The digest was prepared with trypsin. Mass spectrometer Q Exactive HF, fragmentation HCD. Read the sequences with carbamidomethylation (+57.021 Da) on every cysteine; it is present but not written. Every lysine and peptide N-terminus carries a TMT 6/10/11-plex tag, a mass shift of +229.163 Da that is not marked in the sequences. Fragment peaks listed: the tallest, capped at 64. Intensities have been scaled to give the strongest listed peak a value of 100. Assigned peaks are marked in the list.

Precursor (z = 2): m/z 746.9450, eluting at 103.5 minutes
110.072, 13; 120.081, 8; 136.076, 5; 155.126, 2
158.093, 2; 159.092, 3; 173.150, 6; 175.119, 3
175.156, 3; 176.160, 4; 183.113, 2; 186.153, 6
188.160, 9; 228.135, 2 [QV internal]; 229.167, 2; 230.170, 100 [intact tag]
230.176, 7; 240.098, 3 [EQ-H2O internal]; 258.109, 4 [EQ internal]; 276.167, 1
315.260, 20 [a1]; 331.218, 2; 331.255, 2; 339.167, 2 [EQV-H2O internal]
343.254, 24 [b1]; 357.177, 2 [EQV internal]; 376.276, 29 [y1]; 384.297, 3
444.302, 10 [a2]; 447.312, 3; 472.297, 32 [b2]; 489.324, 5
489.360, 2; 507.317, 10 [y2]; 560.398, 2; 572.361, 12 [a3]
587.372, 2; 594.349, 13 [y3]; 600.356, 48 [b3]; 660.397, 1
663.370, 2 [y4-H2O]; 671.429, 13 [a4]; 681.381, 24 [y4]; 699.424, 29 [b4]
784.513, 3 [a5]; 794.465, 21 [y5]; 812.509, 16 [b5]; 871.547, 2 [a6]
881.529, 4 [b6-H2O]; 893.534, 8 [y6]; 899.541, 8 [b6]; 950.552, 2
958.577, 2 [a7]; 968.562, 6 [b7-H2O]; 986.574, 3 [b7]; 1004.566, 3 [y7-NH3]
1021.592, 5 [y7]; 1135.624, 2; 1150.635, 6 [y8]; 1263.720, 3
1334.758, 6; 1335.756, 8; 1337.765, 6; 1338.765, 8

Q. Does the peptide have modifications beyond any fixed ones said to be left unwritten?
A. No, none.

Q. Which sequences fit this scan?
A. LEQVLSSMK [very high]

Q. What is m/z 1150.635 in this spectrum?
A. m/z 1150.635 is assigned as y8, that is, the last 8 residues (EQVLSSMK), charge 1+.

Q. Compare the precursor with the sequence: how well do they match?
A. Calc. m/z 746.9441, error +1.2 ppm.